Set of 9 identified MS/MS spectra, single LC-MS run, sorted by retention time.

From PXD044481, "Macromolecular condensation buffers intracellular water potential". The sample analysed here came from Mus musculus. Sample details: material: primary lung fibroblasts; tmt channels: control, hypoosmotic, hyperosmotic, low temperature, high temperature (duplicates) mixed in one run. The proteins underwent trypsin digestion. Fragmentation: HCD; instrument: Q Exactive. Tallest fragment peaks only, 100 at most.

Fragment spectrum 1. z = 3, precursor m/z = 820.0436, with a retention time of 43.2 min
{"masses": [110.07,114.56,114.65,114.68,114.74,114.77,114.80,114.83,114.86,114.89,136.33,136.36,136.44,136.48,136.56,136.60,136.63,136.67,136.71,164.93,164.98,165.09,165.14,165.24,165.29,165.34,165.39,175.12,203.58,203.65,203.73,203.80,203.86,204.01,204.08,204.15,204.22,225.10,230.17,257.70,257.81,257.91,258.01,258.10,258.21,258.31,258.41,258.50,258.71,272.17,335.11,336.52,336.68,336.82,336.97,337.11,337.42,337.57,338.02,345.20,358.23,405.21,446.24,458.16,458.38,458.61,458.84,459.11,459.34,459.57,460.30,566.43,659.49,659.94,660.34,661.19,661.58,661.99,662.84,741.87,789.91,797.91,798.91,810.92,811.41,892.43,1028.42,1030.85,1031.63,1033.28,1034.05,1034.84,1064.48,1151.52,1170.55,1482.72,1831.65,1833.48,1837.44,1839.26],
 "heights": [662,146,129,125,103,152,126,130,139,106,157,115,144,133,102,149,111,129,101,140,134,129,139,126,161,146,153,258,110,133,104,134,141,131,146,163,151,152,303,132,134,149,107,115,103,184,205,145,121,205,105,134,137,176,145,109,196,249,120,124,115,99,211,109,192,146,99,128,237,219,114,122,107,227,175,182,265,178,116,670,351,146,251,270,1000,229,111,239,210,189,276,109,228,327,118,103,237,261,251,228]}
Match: [TMT6plex]-DTPPQGEESHSGDGSTLETER [good]
Chemical formula: C96[13C]4H157N28[15N]O43; Explained intensity: 14%; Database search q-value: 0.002; From protein: Condensin complex subunit 2 (Ncaph, Q8C156); Observed mass: 2457.109 Da
Annotation: 110.07 imm. H; 1151.52 y(11); 230.17 intact tag; 175.12 y(1); 892.43 y(8); 1064.48 y(10); 446.24 b(2); 345.20 b(1); 1170.55 b(9); 405.21 y(3)

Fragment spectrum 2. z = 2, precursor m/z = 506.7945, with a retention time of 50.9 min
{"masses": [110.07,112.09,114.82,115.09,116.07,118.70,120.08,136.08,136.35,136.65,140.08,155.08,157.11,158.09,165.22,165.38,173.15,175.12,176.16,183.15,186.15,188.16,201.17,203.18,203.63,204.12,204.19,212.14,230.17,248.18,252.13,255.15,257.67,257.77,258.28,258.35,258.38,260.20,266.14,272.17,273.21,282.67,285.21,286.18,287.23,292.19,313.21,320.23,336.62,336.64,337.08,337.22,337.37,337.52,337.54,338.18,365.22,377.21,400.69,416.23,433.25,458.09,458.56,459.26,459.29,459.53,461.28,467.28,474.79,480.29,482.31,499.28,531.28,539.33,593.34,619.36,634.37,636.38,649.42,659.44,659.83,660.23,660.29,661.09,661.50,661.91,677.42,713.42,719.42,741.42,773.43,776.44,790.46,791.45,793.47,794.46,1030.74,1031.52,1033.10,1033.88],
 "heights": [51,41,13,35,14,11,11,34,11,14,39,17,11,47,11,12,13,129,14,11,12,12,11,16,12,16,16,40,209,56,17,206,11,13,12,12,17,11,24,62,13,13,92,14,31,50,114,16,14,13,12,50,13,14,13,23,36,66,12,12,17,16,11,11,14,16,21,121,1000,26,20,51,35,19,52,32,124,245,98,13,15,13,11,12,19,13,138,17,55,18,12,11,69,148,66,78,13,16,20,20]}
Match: [TMT6plex]-M[Oxidation]PGPLPR [firm]
Chemical formula: C42[13C]4H78N11[15N]O11S; Explained intensity: 52%; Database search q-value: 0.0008; From protein: Fibromodulin (Fmod, P50608); Observed mass: 1011.574 Da
Annotation: 474.79 p-CH4SO++; 636.38 y(6); 230.17 intact tag; 255.15 y(2)-NH3; 677.42 b(5)-CH4SO; 175.12 y(1); 467.28 b(3)-CH4SO; 377.21 b(1); 272.17 y(2); 158.09 y(1)-NH3; 112.09 imm. R-NH3; 531.28 b(3); 619.36 y(6)-NH3; 482.31 y(4); 539.33 y(5); 741.42 b(5); 713.42 a(5); 157.11 y(1)-H2O

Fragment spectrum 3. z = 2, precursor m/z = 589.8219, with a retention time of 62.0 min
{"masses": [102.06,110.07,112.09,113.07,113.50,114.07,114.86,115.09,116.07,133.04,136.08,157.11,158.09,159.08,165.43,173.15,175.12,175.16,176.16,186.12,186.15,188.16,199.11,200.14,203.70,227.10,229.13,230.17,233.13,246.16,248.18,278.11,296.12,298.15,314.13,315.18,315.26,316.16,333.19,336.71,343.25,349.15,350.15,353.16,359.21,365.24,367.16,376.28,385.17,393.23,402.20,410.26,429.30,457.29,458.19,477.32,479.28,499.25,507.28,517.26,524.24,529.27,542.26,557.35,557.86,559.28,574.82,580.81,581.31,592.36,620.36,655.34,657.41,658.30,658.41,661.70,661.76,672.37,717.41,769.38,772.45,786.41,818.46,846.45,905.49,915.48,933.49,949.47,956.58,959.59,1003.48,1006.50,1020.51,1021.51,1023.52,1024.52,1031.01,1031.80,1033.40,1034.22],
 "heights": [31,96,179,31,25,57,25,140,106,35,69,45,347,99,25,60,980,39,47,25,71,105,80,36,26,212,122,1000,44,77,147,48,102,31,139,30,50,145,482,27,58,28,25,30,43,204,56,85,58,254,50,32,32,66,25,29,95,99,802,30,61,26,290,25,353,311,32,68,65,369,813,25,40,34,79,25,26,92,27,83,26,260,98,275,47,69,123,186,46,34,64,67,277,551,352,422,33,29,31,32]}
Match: [TMT6plex]-YNLPESAR [firm]
Chemical formula: C49[13C]4H84N13[15N]O16; Explained intensity: 64%; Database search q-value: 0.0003; From protein: 5'-nucleotidase domain-containing protein 1 (Nt5dc1, Q8C5P5); Observed mass: 1177.629 Da
Annotation: 230.17 intact tag; 175.12 y(1); 620.36 b(3); 507.28 b(2); 333.19 y(3); 592.36 a(3); 158.09 y(1)-NH3; 559.28 y(5); 542.26 y(5)-NH3; 846.45 b(5); 786.41 y(7); 393.23 b(1); 227.10 int PE; 365.24 a(1); 112.09 imm. R-NH3; 316.16 y(3)-NH3; 314.13 int PES; 933.49 b(6); 229.13 y(2)-NH3; 296.12 int PES-H2O; 159.08 int SA; 818.46 a(5); 479.28 a(2); 672.37 y(6); 769.38 y(7)-NH3; 199.11 int PE-CO; 246.16 y(2); 915.48 b(6)-H2O; 136.08 imm. Y; 580.81 p-H2O++; 581.31 p-NH3++; 385.17 int PESA; 905.49 a(6); 157.11 y(1)-H2O; 102.06 imm. E; 315.18 y(3)-H2O; 717.41 b(4); 655.34 y(6)-NH3

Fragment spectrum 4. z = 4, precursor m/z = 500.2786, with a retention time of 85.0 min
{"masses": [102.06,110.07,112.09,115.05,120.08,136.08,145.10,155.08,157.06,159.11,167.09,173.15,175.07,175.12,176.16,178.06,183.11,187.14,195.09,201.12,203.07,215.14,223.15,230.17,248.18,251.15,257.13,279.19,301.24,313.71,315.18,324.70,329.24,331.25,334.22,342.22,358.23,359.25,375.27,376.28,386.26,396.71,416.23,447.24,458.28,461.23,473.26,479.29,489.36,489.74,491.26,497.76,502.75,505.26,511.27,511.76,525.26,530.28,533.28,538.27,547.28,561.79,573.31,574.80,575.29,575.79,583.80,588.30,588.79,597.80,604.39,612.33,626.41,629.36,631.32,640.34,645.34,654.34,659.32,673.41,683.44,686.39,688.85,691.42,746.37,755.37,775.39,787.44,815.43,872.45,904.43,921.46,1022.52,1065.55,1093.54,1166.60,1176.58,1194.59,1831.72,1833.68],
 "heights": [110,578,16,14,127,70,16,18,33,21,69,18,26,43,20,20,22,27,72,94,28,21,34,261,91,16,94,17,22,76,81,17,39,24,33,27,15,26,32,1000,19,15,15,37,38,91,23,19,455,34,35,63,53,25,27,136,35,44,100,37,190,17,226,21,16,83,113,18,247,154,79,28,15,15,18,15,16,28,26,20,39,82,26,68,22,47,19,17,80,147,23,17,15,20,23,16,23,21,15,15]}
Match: [TMT6plex]-QRDYETATLSDIK[TMT6plex] [firm]
Chemical formula: C81[13C]8H146N20[15N]2O29; Explained intensity: 55%; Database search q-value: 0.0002; From protein: Alpha-actinin-4 (Actn4, P57780); Observed mass: 1997.085 Da
Annotation: 376.28 y(1); 489.36 y(2); 230.17 intact tag; 588.79 b(8)-H2O++; 547.28 b(7)++; 597.80 b(8)++; 511.76 b(6)++; 102.06 imm. E; 201.12 int LS; 461.23 b(5)++; 315.18 b(3)++; 604.39 y(3); 136.08 imm. Y; 691.42 y(4); 502.75 b(6)-H2O++; 755.37 b(11)++; 538.27 b(7)-H2O++; 203.07 int SD; 654.34 b(9)++; 612.33 b(3)-NH3; 187.14 int TL-CO; 688.85 b(10)-H2O++; 175.07 int SD-CO; 359.25 y(1)-NH3; 904.43 b(5)-NH3; 1093.54 b(7); 1176.58 b(8)-H2O; 746.37 b(11)-H2O++; 183.11 int LS-H2O; 215.14 int TL; 1194.59 b(8); 1065.55 a(7); 673.41 y(4)-H2O; 775.39 b(4)-NH3; 921.46 b(5); 112.09 imm. R-NH3; 1166.60 a(8); 645.34 b(9)-H2O++; 1022.52 b(6); 629.36 b(3); 358.23 b(1); 396.71 b(4)++

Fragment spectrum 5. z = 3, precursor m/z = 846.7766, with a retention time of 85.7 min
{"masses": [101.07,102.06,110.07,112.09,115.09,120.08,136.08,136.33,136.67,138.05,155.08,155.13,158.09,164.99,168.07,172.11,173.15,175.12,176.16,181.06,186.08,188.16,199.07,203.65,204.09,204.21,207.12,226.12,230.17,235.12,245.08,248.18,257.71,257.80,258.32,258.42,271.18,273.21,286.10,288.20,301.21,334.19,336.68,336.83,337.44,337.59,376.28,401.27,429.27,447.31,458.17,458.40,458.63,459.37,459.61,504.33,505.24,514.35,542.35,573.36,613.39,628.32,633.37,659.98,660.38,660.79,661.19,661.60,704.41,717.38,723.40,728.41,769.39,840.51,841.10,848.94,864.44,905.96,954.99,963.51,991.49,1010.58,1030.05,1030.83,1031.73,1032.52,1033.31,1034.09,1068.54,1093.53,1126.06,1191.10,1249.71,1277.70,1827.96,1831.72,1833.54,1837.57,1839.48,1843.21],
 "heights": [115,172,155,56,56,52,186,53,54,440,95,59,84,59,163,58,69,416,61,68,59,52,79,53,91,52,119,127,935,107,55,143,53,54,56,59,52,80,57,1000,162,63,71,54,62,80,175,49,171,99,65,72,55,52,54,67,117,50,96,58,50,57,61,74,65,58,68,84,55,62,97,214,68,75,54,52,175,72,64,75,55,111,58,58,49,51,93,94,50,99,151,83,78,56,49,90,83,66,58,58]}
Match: [TMT6plex]-AQLADYSDQNK[TMT6plex]ESVQDLR [firm]
Chemical formula: C102[13C]8H178N28[15N]2O38; Explained intensity: 43%; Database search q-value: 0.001; From protein: Syntaxin-binding protein 4 (Stxbp4, Q9WV89); Observed mass: 2537.308 Da
Annotation: 288.20 y(2); 230.17 intact tag; 175.12 y(1); 728.41 b(5); 136.08 imm. Y; 102.06 imm. E; 429.27 b(2); 301.21 b(1); 1126.06 b(16)++; 101.07 imm. Q; 1093.53 b(8); 723.40 y(10)++; 542.35 b(3); 158.09 y(1)-NH3; 273.21 a(1); 905.96 y(13)++; 954.99 b(13)++; 717.38 y(6); 112.09 imm. R-NH3; 841.10 p-NH3+++; 271.18 y(2)-NH3; 1068.54 b(15)++; 514.35 a(3); 613.39 b(4); 401.27 a(2)

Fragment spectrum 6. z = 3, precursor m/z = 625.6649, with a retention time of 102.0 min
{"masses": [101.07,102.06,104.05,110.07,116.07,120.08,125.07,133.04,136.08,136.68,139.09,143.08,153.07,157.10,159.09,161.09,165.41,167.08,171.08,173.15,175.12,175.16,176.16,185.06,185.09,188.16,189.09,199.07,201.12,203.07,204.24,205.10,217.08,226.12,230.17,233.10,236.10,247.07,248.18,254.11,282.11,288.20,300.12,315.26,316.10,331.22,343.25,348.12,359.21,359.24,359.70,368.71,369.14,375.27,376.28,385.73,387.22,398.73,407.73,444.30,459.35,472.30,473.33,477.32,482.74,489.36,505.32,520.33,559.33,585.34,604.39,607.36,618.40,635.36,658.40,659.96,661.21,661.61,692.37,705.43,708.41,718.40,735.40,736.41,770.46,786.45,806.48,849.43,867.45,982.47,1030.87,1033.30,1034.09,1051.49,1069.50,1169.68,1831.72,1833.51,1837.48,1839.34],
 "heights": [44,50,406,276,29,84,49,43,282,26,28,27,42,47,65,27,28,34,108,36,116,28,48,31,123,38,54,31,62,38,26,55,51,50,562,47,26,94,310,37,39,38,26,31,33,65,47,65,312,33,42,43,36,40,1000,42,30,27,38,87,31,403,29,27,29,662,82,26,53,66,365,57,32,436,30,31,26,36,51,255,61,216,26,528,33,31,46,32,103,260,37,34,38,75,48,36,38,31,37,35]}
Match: [TMT6plex]-EIYTMDSTTDIK[TMT6plex] [firm]
Chemical formula: C76[13C]8H137N15[15N]2O28S; Explained intensity: 69%; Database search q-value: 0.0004; From protein: Lysosome-associated membrane glycoprotein 1 (Lamp1, P11438); Observed mass: 1873.973 Da
Annotation: 376.28 y(1); 489.36 y(2); 230.17 intact tag; 736.41 b(4); 635.36 b(3); 104.05 imm. M; 472.30 b(2); 604.39 y(3); 359.21 b(1); 136.08 imm. Y; 982.47 b(6); 705.43 y(4); 718.40 b(4)-H2O; 171.08 int ST-H2O; 867.45 b(5); 247.07 int MD; 444.30 a(2); 1051.49 b(7)-H2O; 331.22 a(1); 348.12 int TMD; 708.41 a(4); 607.36 a(3); 205.10 int TM-CO; 189.09 int ST; 217.08 int TD; 102.06 imm. E; 1069.50 b(7); 233.10 int TM; 806.48 y(5); 203.07 int DS; 359.24 y(1)-NH3; 849.43 b(5)-H2O; 185.06 int DS-H2O; 199.07 int TD-H2O; 161.09 int ST-CO

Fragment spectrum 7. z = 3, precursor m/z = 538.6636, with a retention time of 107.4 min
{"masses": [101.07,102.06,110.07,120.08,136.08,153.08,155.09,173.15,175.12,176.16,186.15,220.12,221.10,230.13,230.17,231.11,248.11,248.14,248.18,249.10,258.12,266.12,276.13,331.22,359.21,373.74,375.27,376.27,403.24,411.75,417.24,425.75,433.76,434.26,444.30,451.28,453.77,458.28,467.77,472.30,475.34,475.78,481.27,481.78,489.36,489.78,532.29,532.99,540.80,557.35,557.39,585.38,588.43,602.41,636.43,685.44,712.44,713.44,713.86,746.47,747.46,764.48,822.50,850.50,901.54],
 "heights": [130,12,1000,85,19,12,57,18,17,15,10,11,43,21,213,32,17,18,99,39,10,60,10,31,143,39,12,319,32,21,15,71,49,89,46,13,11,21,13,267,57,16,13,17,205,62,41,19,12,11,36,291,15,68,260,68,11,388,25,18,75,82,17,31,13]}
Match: [TMT6plex]-ELLQHQFLK[TMT6plex] [firm]
Chemical formula: C70[13C]8H126N16[15N]2O18; Explained intensity: 80%; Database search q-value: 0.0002; From protein: Serine/threonine-protein kinase PAK 1 (Pak1, O88643); Observed mass: 1612.969 Da
Annotation: 110.07 imm. H; 713.44 b(4); 376.27 y(1); 585.38 b(3); 472.30 b(2); 636.43 y(3); 230.17 intact tag; 489.36 y(2); 359.21 b(1); 101.07 imm. Q; 120.08 imm. F; 764.48 y(4); 747.46 y(4)-NH3; 425.75 b(5)++; 685.44 a(4); 489.78 b(6)++; 266.12 int QH; 444.30 a(2); 557.39 a(3); 850.50 b(5); 331.22 a(1); 532.99 p-NH3+++; 746.47 y(4)-H2O; 248.14 int QF-CO; 822.50 a(5); 417.24 b(5)-NH3++; 901.54 y(5); 481.27 b(6)-NH3++; 451.28 y(5)++; 102.06 imm. E; 276.13 int QF

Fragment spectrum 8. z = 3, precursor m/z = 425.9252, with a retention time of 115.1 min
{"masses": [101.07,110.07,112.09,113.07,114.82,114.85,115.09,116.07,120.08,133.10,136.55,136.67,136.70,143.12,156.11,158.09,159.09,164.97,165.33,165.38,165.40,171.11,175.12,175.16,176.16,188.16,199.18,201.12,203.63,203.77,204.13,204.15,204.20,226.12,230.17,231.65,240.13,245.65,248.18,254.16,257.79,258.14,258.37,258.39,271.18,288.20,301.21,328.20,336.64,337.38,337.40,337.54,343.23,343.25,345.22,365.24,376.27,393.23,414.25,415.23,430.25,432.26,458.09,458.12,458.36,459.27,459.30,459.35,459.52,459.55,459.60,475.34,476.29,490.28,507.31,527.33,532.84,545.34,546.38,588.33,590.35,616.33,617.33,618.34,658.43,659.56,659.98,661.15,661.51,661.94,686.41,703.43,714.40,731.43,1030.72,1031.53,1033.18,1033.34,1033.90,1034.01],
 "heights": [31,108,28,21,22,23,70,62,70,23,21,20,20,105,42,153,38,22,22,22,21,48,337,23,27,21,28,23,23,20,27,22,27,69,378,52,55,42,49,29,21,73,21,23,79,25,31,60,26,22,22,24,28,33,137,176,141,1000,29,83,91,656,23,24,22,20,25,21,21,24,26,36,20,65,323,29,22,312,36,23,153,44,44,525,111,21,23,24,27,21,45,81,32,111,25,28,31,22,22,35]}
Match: [TMT6plex]-YPQLLSGIR [firm]
Chemical formula: C56[13C]4H99N14[15N]O15; Explained intensity: 66%; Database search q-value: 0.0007; Observed mass: 1274.754 Da
Annotation: 393.23 b(1); 432.26 y(4); 618.34 b(3); 230.17 intact tag; 175.12 y(1); 545.34 y(5); 365.24 a(1); 590.35 a(3); 158.09 y(1)-NH3; 345.22 y(3); 658.43 y(6); 731.43 b(4); 143.12 int GI-CO; 415.23 y(4)-NH3; 703.43 a(4); 271.18 y(2)-NH3; 258.14 int LSG; 226.12 int PQ; 490.28 b(2); 328.20 y(3)-NH3; 240.13 int LSG-H2O; 171.11 int GI; 714.40 b(4)-NH3; 101.07 imm. Q; 527.33 y(5)-H2O; 414.25 y(4)-H2O; 112.09 imm. R-NH3; 288.20 y(2); 201.12 int LS

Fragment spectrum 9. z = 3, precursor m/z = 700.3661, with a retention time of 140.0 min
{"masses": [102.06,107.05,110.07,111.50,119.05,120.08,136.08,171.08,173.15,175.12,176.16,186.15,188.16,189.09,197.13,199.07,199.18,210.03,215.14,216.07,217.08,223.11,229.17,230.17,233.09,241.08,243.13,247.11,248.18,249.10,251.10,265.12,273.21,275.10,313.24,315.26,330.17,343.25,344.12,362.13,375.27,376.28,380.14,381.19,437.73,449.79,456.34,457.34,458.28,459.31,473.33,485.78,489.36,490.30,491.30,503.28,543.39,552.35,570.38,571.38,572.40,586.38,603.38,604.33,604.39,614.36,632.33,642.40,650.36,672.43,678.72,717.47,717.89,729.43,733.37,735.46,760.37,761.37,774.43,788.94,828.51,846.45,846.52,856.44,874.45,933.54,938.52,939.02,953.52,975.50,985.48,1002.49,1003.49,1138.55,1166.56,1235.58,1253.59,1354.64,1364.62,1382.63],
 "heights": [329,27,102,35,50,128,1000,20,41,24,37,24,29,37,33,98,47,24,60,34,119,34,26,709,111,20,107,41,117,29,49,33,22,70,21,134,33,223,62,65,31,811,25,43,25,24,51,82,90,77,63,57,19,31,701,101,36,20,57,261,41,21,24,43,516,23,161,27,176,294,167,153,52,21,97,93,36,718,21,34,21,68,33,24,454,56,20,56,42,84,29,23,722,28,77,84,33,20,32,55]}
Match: [TMT6plex]-LC[Carbamidomethyl]EELEYSELLDK[TMT6plex] [good]
Chemical formula: C87[13C]8H153N17[15N]2O31S; Explained intensity: 71%; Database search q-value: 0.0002; Observed mass: 2098.076 Da
Annotation: 136.08 imm. Y; 376.28 y(1); 1003.49 b(6); 761.37 b(4); 230.17 intact tag; 491.30 y(2); 604.39 y(3); 874.45 b(5); 102.06 imm. E; 343.25 b(1); 632.33 b(3); 717.47 y(4); 315.26 a(1); 217.08 int SE; 233.09 int YS-H2O; 243.13 int EL; 503.28 b(2); 199.07 int SE-H2O; 733.37 a(4); 1235.58 b(8)-H2O; 975.50 a(6); 1166.56 b(7); 362.13 int EYS-H2O; 215.14 int EL-CO; 933.54 y(6); 1382.63 b(9); 251.10 int YS; 604.33 a(3); 189.09 int SE-CO; 223.11 int YS-CO; 846.52 y(5); 330.17 int SEL; 1253.59 b(8); 1364.62 b(9)-H2O; 985.48 b(6)-H2O; 380.14 int EYS; 856.44 b(5)-H2O; 586.38 y(3)-H2O; 828.51 y(5)-H2O; 1354.64 a(9)